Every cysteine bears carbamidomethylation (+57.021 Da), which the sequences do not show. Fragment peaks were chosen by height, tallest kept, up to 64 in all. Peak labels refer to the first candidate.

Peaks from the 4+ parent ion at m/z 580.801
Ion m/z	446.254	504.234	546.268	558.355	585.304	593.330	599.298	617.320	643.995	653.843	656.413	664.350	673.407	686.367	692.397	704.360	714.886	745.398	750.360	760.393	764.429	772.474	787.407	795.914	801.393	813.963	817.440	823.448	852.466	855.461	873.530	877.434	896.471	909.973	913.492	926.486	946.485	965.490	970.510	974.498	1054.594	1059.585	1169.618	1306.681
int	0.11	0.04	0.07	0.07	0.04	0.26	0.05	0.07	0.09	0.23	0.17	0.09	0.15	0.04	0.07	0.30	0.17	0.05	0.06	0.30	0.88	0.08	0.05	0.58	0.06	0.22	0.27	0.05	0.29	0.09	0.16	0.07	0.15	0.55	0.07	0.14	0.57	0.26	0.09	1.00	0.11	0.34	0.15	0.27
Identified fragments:
| m/z | ion |
|---|---|
| 446.254 | y4 |
| 593.330 | y5 +F |
| 692.397 | y6 +V |
| 855.461 | y7 +Y |
| 926.486 | y8 +A |
| 1054.594 | y9 +K |
| 1169.618 | y10 +D |
| 585.304 | y10²⁺ |
| 1306.681 | y11 +H |
| 653.843 | y11²⁺ |
| 760.393 | y13²⁺ +NV |
| 795.914 | y14²⁺ +A |
| 852.466 | y15²⁺ +I |
| 909.973 | y16²⁺ +D |
| 974.498 | y17²⁺ +E |
| 801.393 | b8 |
| 787.407 | y14-NH3²⁺ |
| 965.490 | y17-H2O²⁺ |
Matches: {"TATVEDIANVHDKAYVFGLEK": "high, 99%"}
Modified residues: none | Molecular formula: C104H162N26O34 | Monoisotopic mass: 2319.1747 Da | Share of listed intensity explained: 51% | Bond coverage: 13 of 20 | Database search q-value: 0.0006 | Stretches of unproven order: T1-V4, N9-V10, G18-K21

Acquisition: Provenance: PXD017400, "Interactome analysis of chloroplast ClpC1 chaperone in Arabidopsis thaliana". The sample originates from Arabidopsis thaliana. Recorded for this sample: material: rosette leaf, StrepTactin affinity eluate. Digestion: trypsin. Instrument: Q Exactive.